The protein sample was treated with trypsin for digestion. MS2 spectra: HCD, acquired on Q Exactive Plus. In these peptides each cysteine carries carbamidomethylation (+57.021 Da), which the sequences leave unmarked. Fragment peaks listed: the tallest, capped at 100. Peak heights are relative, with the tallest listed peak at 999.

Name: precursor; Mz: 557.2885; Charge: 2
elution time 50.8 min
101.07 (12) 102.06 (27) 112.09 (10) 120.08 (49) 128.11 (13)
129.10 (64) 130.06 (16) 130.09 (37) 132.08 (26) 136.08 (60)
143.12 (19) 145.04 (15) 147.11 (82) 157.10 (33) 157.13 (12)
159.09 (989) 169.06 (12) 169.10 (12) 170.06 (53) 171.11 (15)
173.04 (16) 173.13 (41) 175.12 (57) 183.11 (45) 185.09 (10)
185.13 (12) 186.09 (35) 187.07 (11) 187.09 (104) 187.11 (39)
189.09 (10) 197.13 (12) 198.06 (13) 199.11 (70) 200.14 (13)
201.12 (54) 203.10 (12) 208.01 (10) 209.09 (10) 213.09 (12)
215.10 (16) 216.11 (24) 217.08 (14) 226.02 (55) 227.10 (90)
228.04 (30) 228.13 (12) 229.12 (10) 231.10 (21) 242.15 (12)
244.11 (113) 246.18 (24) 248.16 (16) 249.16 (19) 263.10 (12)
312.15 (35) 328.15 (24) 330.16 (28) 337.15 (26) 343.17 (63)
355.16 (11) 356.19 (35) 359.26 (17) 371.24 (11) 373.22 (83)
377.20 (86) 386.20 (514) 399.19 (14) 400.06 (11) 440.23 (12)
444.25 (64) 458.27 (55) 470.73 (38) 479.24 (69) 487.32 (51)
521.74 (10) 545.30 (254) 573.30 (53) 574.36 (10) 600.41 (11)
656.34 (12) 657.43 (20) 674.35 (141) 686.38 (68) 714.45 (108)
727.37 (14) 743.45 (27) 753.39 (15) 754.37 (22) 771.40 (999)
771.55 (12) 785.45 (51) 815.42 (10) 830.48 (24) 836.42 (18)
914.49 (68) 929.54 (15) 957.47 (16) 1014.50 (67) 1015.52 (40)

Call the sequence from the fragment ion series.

The 2+ precursor ion, m/z 557.2885, has neutral mass 1112.562 Da.

Starting from water plus a proton (19.018), the y series reads from the C-terminus:
y1 175.12: +156.10 = R
y3 373.22: +198.10 = possibly P + T
y4 444.25: +71.03 = A
y5 545.30: +101.05 = T
y6 674.35: +129.05 = E
y7 771.40: +97.05 = P
y8 957.47: +186.07 = W
y9 1014.50: +57.03 = G
Delta mass, final y ion to intact peptide (MH+): 99.07 = V

b ladder (N-terminus first), start = proton (1.007):
b? 157.10: +156.09 = possibly R, or G + V
b? 343.17: +186.07 = W
b? 440.23: +97.06 = P

From these steps alone: VGWPETA{198.10}R.

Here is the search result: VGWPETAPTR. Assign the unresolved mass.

198.10 = PT (calculated 198.100)
Peptide mass: 1112.561 Da (calculated).

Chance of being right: 99%
Assigned peaks: 771.40 y7 | 159.09 immonium W | 386.20 y7^2+ | 545.30 y5 | 674.35 y6 | 244.11 internal GW | 227.10 internal PE | 377.20 y7-18^2+ | 373.22 y3 | 199.11 internal PT | 479.24 y8^2+ | 1014.50 y9 | 444.25 y4 | 129.10 a2 | 343.17 b3 | 175.12 y1 | 470.73 y8-17^2+ | 356.19 y3-17 | 157.10 b2 | 102.06 immonium E | 328.15 internal PET | 216.11 internal GW-28 | 754.37 y7-17 | 231.10 internal ET | 957.47 y8 | 753.39 y7-18 | 171.11 internal PT-28 | 399.19 internal PETA | 656.34 y6-18 | 440.23 b4 | 169.10 internal AP | 213.09 internal ET-18 | 203.10 internal ET-28 | 112.09 immonium R-17 | 209.09 internal PE-18